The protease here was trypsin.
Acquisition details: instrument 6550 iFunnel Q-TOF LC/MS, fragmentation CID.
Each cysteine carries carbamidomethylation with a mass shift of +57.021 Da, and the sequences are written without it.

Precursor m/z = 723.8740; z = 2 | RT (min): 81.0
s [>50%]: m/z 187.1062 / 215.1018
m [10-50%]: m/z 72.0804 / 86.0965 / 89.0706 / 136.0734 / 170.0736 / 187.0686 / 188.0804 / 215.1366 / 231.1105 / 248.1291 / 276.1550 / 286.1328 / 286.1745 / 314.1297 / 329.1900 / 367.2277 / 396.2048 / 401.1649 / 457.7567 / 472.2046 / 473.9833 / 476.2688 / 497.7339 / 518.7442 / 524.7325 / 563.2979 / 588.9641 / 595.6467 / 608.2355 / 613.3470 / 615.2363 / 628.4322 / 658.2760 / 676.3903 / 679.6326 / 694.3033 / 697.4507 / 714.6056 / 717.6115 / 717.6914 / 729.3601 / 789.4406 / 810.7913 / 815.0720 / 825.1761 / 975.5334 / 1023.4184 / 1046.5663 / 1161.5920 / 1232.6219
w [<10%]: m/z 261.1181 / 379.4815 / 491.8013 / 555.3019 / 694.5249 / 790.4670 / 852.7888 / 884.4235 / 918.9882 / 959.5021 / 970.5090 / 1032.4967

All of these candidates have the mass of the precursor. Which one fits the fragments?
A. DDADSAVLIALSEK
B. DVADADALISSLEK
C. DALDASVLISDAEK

DVADADALISSLEK, listed as B. A count of matched b and y ions gives 2 for A, 13 for B and 2 for C.

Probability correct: 0.99
Identified fragments: 276.1550 (y2), 476.2688 (y4), 563.2979 (y5), 676.3903 (y6), 975.5334 (y9), 1046.5663 (y10), 1161.5920 (y11), 1232.6219 (y12), 215.1018 (b2), 401.1649 (b4), 472.2046 (b5), 658.2760 (b7), 884.4235 (b9), 187.1062 (a2), 187.0686 (AD internal), 72.0804 (imm. V), 86.0965 (imm. L/I)